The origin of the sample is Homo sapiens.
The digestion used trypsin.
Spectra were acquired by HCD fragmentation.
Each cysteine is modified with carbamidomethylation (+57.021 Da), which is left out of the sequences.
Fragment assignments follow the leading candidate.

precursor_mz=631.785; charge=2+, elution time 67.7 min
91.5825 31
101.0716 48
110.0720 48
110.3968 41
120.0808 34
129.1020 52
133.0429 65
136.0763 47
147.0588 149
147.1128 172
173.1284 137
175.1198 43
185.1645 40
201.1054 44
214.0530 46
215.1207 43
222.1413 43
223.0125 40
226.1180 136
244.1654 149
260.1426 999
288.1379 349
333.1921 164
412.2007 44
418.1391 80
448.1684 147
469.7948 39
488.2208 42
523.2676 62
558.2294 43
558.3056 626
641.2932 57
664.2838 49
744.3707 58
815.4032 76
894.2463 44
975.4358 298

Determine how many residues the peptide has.
The peptide is 10 residues long.

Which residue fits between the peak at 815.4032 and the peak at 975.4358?
The gap equals 160.0326 and corresponds to cysteine (C) with carbamidomethylation, which has a residue mass of 160.0306.

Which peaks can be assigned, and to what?
m/z 147.1128: y1
m/z 333.1921: y2
m/z 558.3056: y4
m/z 744.3707: y6
m/z 815.4032: y7
m/z 975.4358: y8
m/z 488.2208: y8^2
m/z 288.1379: b2
m/z 448.1684: b3
m/z 129.1020: y1-H2O
m/z 147.0588: a1
m/z 260.1426: a2
m/z 226.1180: int(PQ)
m/z 412.2007: int(PQW)
m/z 418.1391: int(CAAD)
m/z 101.0716: immonium Q
m/z 133.0429: immonium C(cam)

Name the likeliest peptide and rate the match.
[+43.0058]-MLCAADPQWK (0.99)